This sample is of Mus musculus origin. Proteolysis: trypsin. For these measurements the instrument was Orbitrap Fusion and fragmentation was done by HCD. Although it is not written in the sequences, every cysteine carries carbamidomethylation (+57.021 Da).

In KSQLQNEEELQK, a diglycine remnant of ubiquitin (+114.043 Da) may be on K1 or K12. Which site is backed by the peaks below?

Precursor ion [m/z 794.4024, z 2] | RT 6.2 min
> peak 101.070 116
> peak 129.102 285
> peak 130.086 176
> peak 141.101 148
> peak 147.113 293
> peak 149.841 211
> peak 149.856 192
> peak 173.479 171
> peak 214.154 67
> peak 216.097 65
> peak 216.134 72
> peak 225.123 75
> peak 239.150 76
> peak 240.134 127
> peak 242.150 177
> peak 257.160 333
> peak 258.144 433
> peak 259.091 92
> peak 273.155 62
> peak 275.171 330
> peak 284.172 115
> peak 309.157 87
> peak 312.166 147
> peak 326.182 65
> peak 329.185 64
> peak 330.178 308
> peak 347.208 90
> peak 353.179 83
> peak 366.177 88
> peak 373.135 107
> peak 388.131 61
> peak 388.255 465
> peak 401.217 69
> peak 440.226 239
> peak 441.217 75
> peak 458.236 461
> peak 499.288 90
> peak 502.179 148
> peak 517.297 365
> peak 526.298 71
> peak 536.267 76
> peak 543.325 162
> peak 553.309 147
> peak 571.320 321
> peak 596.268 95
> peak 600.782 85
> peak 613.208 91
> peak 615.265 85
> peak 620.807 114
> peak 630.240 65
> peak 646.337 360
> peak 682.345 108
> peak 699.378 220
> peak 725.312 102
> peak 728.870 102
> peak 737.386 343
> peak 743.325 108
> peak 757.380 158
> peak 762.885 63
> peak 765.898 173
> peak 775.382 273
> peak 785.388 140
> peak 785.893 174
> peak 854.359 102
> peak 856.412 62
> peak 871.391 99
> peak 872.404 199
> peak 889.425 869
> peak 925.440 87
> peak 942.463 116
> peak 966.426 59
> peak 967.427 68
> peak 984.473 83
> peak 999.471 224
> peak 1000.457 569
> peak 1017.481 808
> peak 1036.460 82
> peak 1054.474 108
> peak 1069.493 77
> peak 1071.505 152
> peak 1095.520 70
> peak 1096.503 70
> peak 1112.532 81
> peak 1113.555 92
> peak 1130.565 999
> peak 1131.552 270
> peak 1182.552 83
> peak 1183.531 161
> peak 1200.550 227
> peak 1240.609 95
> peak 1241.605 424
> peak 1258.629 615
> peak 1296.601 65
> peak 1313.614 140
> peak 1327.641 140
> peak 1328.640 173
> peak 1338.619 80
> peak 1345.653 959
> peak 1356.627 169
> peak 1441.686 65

Supporting ion data: y8+ at 1017.481, y9+ at 1130.565 and y11+ at 1345.653. Fit: K1, not K12. The modification is located at K1, i.e. K[+114.0429]SQLQNEEELQK.

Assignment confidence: high
Peak annotations:
147.113: y1+ +K
275.171: y2+ +Q
388.255: y3+ +L
517.297: y4+ +E
646.337: y5+ +E
775.382: y6+ +E
889.425: y7+ +N
1017.481: y8+ +Q
1130.565: y9+ +L
1258.629: y10+ +Q
1345.653: y11+ +S
330.178: b2+ +K[+114.0429]S
458.236: b3+ +Q
571.320: b4+ +L
699.378: b5+ +Q
942.463: b7+ +NE
1071.505: b8+ +E
1200.550: b9+ +E
600.782: b9++
1441.686: b11+ +LQ
129.102: y1-H2O+
130.086: y1-NH3+
257.160: y2-H2O+
258.144: y2-NH3+
499.288: y4-H2O+
872.404: y7-NH3+
999.471: y8-H2O+
1000.457: y8-NH3+
1240.609: y10-H2O+
1241.605: y10-NH3+
620.807: y10-H2O++
1327.641: y11-H2O+
1328.640: y11-NH3+
312.166: b2-H2O+
440.226: b3-H2O+
553.309: b4-H2O+
682.345: b5-NH3+
925.440: b7-NH3+
1054.474: b8-NH3+
1183.531: b9-NH3+
1296.601: b10-NH3+
543.325: a4+
785.893: precursor-NH3++
214.154: int. QL-CO
216.097: int. SQ
242.150: int. QL
259.091: int. EE
373.135: int. NEE
502.179: int. NEEE
101.070: Q immonium